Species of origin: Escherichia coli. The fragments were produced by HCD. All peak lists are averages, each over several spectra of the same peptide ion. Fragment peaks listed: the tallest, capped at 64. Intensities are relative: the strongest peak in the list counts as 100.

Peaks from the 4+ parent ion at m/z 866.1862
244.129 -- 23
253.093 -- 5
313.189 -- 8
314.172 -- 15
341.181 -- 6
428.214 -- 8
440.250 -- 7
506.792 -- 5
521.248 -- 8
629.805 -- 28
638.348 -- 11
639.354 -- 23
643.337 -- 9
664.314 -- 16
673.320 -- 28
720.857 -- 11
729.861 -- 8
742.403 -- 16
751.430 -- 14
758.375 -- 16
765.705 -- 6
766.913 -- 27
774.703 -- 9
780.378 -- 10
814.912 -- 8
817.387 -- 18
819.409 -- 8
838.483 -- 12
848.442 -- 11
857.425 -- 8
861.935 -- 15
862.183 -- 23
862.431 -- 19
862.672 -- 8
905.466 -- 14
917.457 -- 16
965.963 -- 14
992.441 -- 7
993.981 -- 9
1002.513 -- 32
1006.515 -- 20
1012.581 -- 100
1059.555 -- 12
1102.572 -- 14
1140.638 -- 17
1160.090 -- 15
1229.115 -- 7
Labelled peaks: internal HD = 253.093, internal QIA = 313.189, y9++ = 506.792, b10++ = 629.805, internal PVEQIA = 638.348, y11++ = 639.354, b5+ = 643.337, b11-H2O++ = 664.314, b11++ = 673.320, b12-H2O++ = 720.857, b12++ = 729.861, b6+ = 742.403, b13++ = 758.375, y14++ = 766.913, b21+++ = 774.703, b14++ = 814.912, b22+++ = 817.387, y23+++ = 819.409, precursor-NH3++++ = 861.935, precursor-NH3++++ 13C = 862.183, precursor-NH3++++ 13C2 = 862.431, precursor-NH3++++ 13C3 = 862.672, b7+ = 905.466, y17++ = 917.457, b18++ = 993.981, y19++ = 1002.513, b8+ = 1006.515, y9+ = 1012.581, y21++ = 1102.572, y10+ = 1140.638, y22++ = 1160.090
Potential peptides:
1. QRQVMVYTHDSIGLGEDGPTHQPVEQIASLR, 99%
Chemical formula: C148H237N45O49S | Calculated mass: 3460.7158 Da | Explained intensity: 77%